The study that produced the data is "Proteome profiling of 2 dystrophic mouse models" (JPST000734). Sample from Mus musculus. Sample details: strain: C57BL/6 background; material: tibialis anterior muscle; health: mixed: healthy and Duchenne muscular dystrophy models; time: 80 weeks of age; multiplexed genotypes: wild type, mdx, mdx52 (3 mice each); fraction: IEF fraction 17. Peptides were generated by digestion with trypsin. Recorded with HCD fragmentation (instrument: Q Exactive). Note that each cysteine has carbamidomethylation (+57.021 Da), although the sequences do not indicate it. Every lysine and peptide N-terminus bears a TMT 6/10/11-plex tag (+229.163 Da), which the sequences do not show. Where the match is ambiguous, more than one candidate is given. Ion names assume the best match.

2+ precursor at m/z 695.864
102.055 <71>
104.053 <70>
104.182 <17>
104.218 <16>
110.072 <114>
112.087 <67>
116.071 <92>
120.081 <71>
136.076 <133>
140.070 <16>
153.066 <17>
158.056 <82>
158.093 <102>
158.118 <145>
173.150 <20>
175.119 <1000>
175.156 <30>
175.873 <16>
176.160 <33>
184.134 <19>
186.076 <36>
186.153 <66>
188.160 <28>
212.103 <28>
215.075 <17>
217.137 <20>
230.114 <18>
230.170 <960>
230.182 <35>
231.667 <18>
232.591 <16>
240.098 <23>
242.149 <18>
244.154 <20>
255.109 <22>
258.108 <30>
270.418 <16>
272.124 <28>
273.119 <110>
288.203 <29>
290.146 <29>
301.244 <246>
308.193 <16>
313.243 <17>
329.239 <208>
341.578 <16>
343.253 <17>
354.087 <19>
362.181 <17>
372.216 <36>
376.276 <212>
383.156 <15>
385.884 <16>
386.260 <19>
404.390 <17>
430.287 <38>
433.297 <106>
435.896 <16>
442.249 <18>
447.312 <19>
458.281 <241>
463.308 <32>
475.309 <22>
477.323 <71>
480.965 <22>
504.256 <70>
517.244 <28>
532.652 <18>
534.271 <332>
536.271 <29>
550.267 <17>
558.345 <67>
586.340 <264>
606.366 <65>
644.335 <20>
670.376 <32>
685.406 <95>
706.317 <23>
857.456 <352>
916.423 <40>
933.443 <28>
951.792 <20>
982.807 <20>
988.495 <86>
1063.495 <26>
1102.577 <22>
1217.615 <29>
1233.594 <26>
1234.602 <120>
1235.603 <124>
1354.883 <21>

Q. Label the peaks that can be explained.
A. 175.119 [y1 +R], 290.146 [y2 +D], 534.271 [y4 +MI], 706.317 [y6 +GD], 933.443 [y8 +QV], 329.239 [b1 +V], 458.281 [b2 +E], 586.340 [b3 +Q], 685.406 [b4 +V], 857.456 [b6 +GD], 988.495 [b7 +M], 158.093 [y1-NH3], 273.119 [y2-NH3], 517.244 [y4-NH3], 916.423 [y8-NH3], 301.244 [a1], 430.287 [a2], 558.345 [a3], 230.114 [int. EQ-CO], 240.098 [int. EQ-H2O], 258.108 [int. EQ], 272.124 [int. VGD], 102.055 [E immonium], 104.053 [M immonium], 112.087 [R-NH3 immonium], 230.170 [whole tag]

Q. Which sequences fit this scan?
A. VEQVGDMIDR - 99%

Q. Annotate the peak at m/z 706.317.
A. That's y6 at m/z 706.317, in other words the last 6 residues (GDMIDR), charge 1+.

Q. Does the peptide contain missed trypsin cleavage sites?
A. There are none.